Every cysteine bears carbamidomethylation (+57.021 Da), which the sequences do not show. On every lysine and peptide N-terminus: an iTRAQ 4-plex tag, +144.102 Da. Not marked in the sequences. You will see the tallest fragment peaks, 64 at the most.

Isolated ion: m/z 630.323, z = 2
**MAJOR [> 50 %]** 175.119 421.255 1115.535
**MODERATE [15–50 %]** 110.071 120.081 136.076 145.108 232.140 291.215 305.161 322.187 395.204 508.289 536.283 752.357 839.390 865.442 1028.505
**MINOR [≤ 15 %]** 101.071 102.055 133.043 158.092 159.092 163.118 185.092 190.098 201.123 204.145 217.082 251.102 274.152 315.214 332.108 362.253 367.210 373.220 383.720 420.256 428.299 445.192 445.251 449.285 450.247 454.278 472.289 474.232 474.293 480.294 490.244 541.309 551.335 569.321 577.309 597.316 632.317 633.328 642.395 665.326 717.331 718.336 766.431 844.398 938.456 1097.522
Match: SYLSEDVFR (confidence 99%)
Chemical formula: C54[13C]3H86N13[15N]O18 | Calculated mass: 1258.6316 Da | Share of listed intensity explained: 58% | Backbone bonds with an ion: 8 of 8 | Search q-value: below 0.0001 | From protein: Leucyl-cystinyl aminopeptidase (Lnpep, Q8C129) | Measured neutral mass: 1258.631 Da | Stretches of unproven order: none
Fragment annotation: 175.119 y1; 322.187 y2; 421.255 y3; 536.283 y4; 665.326 y5; 752.357 y6; 865.442 y7; 1028.505 y8; 232.140 b1; 395.204 b2; 508.289 b3; 839.390 b6; 938.456 b7; 158.092 y1-NH3; 305.161 y2-NH3; 577.309 b4-H2O; 204.145 a1; 367.210 a2; 480.294 a3; 201.123 internal LS; 217.082 internal SE; 332.108 internal SED; 445.192 internal LSED; 102.055 Imm-E; 120.081 Imm-F; 136.076 Imm-Y; 145.108 cleaved tag

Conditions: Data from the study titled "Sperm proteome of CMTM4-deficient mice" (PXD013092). The biological source of the sample is Mus musculus. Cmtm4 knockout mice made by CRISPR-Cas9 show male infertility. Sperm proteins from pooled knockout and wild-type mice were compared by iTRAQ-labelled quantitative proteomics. Enzyme: trypsin. The instrument used was Q Exactive.